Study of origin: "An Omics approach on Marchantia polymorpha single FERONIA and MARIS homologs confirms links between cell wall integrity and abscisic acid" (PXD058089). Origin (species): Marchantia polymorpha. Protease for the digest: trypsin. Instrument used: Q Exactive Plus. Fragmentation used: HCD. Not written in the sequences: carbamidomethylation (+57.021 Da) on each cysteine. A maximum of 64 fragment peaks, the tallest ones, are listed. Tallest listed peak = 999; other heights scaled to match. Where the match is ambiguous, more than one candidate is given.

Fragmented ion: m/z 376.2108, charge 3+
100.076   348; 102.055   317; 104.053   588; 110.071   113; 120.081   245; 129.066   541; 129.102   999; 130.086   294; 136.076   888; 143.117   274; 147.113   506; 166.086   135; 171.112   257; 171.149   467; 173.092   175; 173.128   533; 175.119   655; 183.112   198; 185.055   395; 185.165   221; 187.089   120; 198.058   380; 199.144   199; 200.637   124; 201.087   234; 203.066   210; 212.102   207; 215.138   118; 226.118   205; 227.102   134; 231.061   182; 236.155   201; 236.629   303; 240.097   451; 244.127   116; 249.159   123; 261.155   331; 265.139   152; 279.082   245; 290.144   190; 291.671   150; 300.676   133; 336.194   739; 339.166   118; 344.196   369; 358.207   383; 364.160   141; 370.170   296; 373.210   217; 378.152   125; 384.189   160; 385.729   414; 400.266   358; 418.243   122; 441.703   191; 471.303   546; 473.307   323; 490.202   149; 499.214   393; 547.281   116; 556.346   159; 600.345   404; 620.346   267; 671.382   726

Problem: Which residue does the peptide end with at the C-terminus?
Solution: It is arginine (R).

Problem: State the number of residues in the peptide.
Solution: A total of 10 residues.

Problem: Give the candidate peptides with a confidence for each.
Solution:
- EQVVAEAPKR	very strong, 99%

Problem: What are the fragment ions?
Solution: 175.119 y1; 400.266 y3; 200.637 y3^2; 471.303 y4; 236.155 y4^2; 600.345 y5; 300.676 y5^2; 671.382 y6; 336.194 y6^2; 385.729 y7^2; 291.671 y5-H2O^2; 240.097 b2-H2O; 339.166 b3-H2O; 102.055 a1

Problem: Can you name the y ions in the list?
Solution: y1, y3, y4, y5, y6 and y7.

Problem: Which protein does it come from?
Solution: Uncharacterized protein (AXG93_3556s1030, A0A176WJB8), residues 692 to 701.